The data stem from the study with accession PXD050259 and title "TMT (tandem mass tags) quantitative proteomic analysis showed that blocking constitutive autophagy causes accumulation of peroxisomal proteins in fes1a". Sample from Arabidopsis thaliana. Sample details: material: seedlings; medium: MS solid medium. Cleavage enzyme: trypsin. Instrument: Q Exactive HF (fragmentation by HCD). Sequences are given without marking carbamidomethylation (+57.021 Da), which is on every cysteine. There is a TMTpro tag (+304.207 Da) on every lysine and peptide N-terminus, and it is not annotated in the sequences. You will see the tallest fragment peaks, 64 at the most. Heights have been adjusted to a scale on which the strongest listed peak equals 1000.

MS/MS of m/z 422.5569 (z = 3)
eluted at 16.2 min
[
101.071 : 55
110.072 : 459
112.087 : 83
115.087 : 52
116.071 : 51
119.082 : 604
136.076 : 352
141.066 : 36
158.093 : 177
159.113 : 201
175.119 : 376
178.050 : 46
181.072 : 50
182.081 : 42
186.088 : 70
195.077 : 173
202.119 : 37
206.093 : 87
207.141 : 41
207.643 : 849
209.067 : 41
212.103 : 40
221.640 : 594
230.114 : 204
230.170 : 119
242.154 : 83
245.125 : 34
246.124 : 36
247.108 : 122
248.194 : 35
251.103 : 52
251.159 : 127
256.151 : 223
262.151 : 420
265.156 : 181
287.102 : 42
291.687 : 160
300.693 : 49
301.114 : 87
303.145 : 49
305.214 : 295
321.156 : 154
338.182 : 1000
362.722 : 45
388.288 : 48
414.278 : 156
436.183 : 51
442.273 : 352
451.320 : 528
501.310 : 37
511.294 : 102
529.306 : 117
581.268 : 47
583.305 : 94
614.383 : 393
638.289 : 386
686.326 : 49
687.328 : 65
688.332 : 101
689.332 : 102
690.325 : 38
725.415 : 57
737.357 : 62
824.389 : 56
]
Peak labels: 110.072 is imm(H); 112.087 is imm(R-NH3); 136.076 is imm(Y); 158.093 is y1-NH3; 175.119 is y1; 186.088 is int(GGA); 221.640 is b1++; 256.151 is b2-H2O++; 265.156 is b2++; 301.114 is int(GGAD); 305.214 is intact tag; 321.156 is y2-NH3; 338.182 is y2; 414.278 is a1; 436.183 is y3-NH3; 442.273 is b1; 501.310 is a2; 511.294 is b2-H2O; 529.306 is b2; 581.268 is y5; 638.289 is y6; 737.357 is y7; 824.389 is y8
Match: HSVGGADYR 99%
Molecular formula: C48[13C]7H85N15[15N]2O17
Bonds covered: 6 of 8
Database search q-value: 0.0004
Neutral mass: 1264.649 Da